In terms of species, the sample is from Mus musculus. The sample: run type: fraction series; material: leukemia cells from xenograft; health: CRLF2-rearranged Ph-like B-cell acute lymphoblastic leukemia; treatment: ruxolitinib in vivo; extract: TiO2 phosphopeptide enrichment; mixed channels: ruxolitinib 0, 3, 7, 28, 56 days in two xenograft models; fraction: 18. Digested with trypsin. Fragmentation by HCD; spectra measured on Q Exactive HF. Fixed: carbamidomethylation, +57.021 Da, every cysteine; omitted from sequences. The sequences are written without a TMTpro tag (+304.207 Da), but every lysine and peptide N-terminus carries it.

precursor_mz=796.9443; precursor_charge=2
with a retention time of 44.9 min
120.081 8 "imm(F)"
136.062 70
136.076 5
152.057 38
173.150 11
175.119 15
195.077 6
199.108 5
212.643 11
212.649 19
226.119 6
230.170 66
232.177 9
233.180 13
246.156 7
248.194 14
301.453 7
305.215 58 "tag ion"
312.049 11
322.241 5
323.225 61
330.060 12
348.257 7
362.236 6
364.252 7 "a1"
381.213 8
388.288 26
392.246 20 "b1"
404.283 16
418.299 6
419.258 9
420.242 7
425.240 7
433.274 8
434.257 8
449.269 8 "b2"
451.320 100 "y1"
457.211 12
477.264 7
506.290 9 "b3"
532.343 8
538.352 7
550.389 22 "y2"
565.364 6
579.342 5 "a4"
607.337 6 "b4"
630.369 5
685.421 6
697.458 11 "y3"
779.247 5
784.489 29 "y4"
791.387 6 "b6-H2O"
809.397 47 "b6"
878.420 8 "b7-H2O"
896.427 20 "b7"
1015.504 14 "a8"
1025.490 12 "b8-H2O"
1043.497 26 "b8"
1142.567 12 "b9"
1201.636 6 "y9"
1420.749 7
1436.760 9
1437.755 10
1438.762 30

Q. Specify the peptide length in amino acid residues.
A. 10 residues in total.

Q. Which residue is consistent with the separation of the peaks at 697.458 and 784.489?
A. For a gap of 87.031, the match is serine (S), with residue mass 87.032.

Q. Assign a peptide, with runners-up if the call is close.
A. SGGTSDSFVK (confidence 99%)

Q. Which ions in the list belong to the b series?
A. b1, b2, b3, b4, b6, b7, b8 and b9.

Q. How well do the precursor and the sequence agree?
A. Calculated m/z: 796.9424; error: +2.4 ppm.